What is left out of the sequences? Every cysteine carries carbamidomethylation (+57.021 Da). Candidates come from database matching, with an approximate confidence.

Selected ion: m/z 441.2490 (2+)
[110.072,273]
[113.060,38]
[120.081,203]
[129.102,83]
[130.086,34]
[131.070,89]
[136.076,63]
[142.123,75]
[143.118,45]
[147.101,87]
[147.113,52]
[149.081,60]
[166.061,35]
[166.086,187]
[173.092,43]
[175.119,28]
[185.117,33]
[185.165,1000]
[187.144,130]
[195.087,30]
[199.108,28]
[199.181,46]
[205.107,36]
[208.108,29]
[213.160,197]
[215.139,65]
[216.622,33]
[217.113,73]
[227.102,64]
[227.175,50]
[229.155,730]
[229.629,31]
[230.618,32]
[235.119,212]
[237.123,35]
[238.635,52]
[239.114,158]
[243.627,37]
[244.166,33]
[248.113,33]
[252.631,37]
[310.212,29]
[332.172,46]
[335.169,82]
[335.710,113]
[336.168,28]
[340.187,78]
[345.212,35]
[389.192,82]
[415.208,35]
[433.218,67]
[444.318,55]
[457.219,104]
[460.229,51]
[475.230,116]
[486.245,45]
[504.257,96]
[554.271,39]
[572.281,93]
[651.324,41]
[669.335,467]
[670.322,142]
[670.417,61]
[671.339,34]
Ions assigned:
* 166.086 = y1
* 237.123 = y2
* 475.230 = y4
* 572.281 = y5
* 669.335 = y6
* 335.169 = y6²⁺
* 213.160 = b2
* 310.212 = b3
* 457.219 = y4-H2O
* 554.271 = y5-H2O
* 651.324 = y6-H2O
* 185.165 = a2
* 173.092 = internal TA
* 235.119 = internal PH
* 239.114 = internal HT
* 332.172 = internal PPH
* 336.168 = internal PHT
* 433.218 = internal PPHT
* 504.257 = internal PPHTA
* 110.072 = immonium H
* 120.081 = immonium F
Best match: VLPPHTAF
Posterior probability: 0.95
Runners-up: -
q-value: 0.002
From protein: Flagellar associated protein (CHLRE_03g199500v5, A0A2K3DZI2)
Species: Chlamydomonas reinhardtii
Precursor neutral mass: 880.483 Da
Stretches of unproven order: V1-L2, H5-T6

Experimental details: organism=Chlamydomonas reinhardtii. Recorded for this sample: strain: 21gr (CC-1690, mt+); genotype: wild type; material: cilia. Proteolysis: trypsin. MS instrument: Q Exactive HF | fragmentation: HCD.